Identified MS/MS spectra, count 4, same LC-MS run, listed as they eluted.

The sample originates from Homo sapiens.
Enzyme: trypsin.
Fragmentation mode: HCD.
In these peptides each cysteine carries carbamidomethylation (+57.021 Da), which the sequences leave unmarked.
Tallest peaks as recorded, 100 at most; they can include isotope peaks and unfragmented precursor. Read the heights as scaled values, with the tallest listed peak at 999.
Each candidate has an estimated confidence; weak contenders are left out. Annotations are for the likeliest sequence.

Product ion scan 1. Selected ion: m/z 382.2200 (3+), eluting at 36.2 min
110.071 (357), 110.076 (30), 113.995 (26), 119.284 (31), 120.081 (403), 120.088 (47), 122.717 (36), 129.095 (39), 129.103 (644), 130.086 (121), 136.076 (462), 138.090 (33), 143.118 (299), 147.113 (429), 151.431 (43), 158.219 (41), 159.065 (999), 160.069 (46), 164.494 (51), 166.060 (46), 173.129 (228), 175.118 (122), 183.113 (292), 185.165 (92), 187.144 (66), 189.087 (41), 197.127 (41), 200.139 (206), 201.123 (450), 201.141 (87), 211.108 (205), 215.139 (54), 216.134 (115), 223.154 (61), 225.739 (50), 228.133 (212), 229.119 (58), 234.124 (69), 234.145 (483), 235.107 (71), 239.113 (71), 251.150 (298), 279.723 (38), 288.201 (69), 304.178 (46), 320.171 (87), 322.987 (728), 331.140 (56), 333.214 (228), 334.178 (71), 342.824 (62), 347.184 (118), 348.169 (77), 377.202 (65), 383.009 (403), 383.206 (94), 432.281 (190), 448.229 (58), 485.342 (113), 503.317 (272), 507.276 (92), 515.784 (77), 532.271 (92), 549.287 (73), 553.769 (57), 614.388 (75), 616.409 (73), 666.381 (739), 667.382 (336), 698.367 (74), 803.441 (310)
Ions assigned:
147.113 → y1
234.145 → y2
333.214 → y3
432.281 → y4
503.317 → y5
666.381 → y6
803.441 → y7
515.784 → y9^2+
228.133 → b2
129.103 → y1-H2O
130.086 → y1-NH3
216.134 → y2-H2O
507.276 → y9-NH3^2+
211.108 → b2-NH3
200.139 → a2
334.178 → int(YAV)
110.071 → immonium H
136.076 → immonium Y
667.382 → y6 M+1
Candidate sequences:
1) LNLHYAVVSK as its M+1 isotope [0.90]
Modifications: none; Theoretical neutral mass: 1142.6448 Da; Cleavages seen: 9 of 9; Neutral mass: 1143.638 Da (M+1 peak)

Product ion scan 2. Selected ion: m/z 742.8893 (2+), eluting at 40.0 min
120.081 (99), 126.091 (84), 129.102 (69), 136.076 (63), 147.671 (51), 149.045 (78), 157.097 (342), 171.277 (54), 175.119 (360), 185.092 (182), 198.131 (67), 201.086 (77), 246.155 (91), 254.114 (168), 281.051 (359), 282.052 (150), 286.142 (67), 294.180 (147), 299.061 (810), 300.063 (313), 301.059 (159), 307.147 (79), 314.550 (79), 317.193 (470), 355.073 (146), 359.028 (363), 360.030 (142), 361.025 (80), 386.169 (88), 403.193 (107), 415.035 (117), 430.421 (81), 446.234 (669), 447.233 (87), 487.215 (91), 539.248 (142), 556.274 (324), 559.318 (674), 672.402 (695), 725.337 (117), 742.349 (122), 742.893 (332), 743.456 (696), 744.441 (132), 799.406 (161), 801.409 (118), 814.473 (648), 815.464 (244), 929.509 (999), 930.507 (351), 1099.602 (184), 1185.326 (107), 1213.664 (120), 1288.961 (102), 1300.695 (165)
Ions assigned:
175.119 → y1
246.155 → y2
317.193 → y3
446.234 → y4
559.318 → y5
672.402 → y6
814.473 → y8
929.509 → y9
1099.602 → y10
1213.664 → y11
1300.695 → y12
185.092 → b2
386.169 → b4
556.274 → b5
254.114 → b3-H2O
539.248 → b5-NH3
157.097 → a2
742.893 → precursor^2+
201.086 → int(EA)
286.142 → int(K(ac)D)
487.215 → int(SNK(ac)D)
126.091 → immonium K(ac)-NH3
447.233 → y4 M+1
930.507 → y9 M+1
Candidate sequences:
1) SPSNK(ac)DAALLEAAR [0.99]
Modifications: acetylation on K5; Theoretical neutral mass: 1483.7631 Da; Cleavages seen: 11 of 13; Neutral mass: 1483.764 Da

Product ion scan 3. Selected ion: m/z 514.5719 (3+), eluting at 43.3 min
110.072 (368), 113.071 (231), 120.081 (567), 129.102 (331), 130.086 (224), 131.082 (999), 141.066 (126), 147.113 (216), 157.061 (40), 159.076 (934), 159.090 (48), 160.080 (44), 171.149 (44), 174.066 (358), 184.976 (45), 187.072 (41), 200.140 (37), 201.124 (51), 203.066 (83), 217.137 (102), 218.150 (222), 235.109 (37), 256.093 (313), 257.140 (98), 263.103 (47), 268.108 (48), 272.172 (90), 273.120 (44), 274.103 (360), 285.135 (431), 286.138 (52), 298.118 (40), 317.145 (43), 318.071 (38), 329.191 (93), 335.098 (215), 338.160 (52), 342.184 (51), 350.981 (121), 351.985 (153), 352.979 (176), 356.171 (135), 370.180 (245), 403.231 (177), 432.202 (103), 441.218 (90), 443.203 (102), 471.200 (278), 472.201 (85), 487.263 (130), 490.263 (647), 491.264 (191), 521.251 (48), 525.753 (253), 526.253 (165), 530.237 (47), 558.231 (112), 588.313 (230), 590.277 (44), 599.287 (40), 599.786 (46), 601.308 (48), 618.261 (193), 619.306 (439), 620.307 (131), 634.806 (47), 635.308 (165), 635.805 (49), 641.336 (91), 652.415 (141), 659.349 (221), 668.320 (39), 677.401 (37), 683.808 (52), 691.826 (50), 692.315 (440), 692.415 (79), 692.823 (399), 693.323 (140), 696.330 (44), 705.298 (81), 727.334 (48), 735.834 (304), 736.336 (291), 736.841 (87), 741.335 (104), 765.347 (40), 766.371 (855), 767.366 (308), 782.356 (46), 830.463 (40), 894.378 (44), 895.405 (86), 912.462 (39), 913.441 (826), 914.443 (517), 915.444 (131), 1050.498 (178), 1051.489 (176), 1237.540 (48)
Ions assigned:
147.113 → y1
218.150 → y2
403.231 → y4
490.263 → y5
619.306 → y6
766.371 → y7
913.441 → y8
1050.498 → y9
525.753 → y9^2+
599.287 → y10^2+
634.806 → y11^2+
692.315 → y12^2+
735.834 → y13^2+
159.076 → b2
274.103 → b3
129.102 → y1-H2O
130.086 → y1-NH3
200.140 → y2-H2O
201.124 → y2-NH3
590.277 → y10-H2O^2+
683.808 → y12-NH3^2+
141.066 → b2-H2O
256.093 → b3-H2O
131.082 → a2
187.072 → int(DA)
203.066 → int(SD)
257.140 → int(FH-CO)
273.120 → int(SGQ)
285.135 → int(FH)
356.171 → int(AFH)
432.202 → int(FHF)
471.200 → int(DAFH)
110.072 → immonium H
120.081 → immonium F
160.080 → b2 M+1
286.138 → int(FH) M+1
472.201 → int(DAFH) M+1
491.264 → y5 M+1
526.253 → y9^2+ M+1
599.786 → y10^2+ M+1
620.307 → y6 M+1
736.336 → y13^2+ M+1
736.841 → y13^2+ M+2
914.443 → y8 M+1
915.444 → y8 M+2
Candidate sequences:
1) ASDAFHFFQ(deam)SGQAK [0.99]
Modifications: deamidation on Q9; Theoretical neutral mass: 1540.6947 Da; Cleavages seen: 12 of 13; Neutral mass: 1540.694 Da

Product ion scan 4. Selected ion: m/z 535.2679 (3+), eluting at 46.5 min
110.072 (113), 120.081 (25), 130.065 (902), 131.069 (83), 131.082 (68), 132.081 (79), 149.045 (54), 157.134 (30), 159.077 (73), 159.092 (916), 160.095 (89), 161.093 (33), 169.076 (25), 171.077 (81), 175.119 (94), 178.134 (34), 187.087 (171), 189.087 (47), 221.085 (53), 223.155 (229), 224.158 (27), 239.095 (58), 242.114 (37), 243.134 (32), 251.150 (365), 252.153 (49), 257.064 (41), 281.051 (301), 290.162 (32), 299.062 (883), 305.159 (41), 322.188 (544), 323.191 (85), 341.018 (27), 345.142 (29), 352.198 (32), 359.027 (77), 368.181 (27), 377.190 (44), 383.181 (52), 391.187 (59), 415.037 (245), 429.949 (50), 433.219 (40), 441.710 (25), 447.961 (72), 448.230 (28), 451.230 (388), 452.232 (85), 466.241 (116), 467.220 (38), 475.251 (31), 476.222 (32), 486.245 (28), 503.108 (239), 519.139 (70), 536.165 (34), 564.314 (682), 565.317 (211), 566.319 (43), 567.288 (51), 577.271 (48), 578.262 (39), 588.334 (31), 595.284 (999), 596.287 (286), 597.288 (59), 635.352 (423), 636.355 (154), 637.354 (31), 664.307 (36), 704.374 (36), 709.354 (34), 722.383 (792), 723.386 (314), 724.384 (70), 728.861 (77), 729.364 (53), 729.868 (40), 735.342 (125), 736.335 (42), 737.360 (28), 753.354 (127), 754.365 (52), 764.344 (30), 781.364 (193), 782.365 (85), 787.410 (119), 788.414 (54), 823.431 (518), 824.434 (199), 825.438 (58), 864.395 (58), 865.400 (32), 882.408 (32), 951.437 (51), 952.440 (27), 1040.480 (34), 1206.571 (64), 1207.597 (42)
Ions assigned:
175.119 → y1
322.188 → y2
451.230 → y3
564.314 → y4
635.352 → y5
722.383 → y6
823.431 → y7
251.150 → b2
352.198 → b3
466.241 → b4
595.284 → b5
781.364 → b6
391.187 → b6^2+
882.408 → b7
441.710 → b7^2+
1040.480 → b9
305.159 → y2-NH3
433.219 → y3-H2O
704.374 → y6-H2O
448.230 → b4-H2O
577.271 → b5-H2O
578.262 → b5-NH3
764.344 → b6-NH3
864.395 → b7-H2O
951.437 → b8-H2O
476.222 → b8-H2O^2+
223.155 → a2
567.288 → a5
131.082 → int(SA-CO)
159.077 → int(SA)
161.093 → int(TS-CO)
171.077 → int(TS-H2O)
189.087 → int(TS)
243.134 → int(LE)
345.142 → int(TNQ(deam))
110.072 → immonium H
120.081 → immonium F
159.092 → immonium W
160.095 → immonium W M+1
224.158 → a2 M+1
252.153 → b2 M+1
323.191 → y2 M+1
452.232 → y3 M+1
565.317 → y4 M+1
566.319 → y4 M+2
596.287 → b5 M+1
597.288 → b5 M+2
636.355 → y5 M+1
637.354 → y5 M+2
723.386 → y6 M+1
724.384 → y6 M+2
782.365 → b6 M+1
824.434 → y7 M+1
825.438 → y7 M+2
865.400 → b7-H2O M+1
952.440 → b8-H2O M+1
Candidate sequences:
1) HITNQ(deam)WTSALEFR [0.95]
Modifications: deamidation on Q5; Theoretical neutral mass: 1602.7791 Da; Cleavages seen: 11 of 12; Neutral mass: 1602.782 Da